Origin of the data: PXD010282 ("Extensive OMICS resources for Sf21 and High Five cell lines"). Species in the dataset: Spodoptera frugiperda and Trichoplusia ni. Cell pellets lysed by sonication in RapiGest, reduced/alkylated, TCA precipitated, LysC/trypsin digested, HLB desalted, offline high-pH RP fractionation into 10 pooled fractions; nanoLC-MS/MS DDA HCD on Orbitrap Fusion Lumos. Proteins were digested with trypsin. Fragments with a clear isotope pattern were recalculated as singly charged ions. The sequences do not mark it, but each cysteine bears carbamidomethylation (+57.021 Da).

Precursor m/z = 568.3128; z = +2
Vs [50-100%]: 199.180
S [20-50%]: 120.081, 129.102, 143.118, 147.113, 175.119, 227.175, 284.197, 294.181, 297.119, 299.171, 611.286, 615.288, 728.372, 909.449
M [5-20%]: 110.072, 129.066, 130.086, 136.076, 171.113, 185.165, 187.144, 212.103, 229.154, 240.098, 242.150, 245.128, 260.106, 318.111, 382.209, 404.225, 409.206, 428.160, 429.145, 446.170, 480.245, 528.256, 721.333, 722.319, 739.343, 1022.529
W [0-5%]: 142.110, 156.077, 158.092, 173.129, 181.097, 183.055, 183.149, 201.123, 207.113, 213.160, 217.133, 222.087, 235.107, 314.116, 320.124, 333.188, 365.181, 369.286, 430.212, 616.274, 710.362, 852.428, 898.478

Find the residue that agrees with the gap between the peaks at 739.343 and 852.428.
The peaks are 113.085 apart, matching leucine or isoleucine (L/I) with residue mass 113.084.

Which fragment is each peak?
- y1 +K, 147.11
- y2 +F, 294.18
- y3 +D, 409.21
- y4 +A, 480.25
- y5 +M, 611.29
- y6 +Q, 739.34
- y7 +I, 852.43
- y8 +G, 909.45
- y9 +L, 1022.53
- b2 +LL, 227.18
- b3 +G, 284.20
- y1-H2O, 129.10
- y1-NH3, 130.09
- y6-H2O, 721.33
- y6-NH3, 722.32
- a2, 199.18
- int LG-CO, 143.12
- int LG, 171.11
- int IQ, 242.15
- int QM, 260.11
- int GIQ, 299.17
- int MAD, 318.11
- int GIQM, 430.21
- int QMAD, 446.17
- imm. F, 120.08

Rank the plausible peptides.
LLGIQMADFK
Confidence: very strong

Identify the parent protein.
Ribosome assembly factor mrt4 (LOC118277504, A0A2H1W034, Spodoptera frugiperda), residues 192 to 201.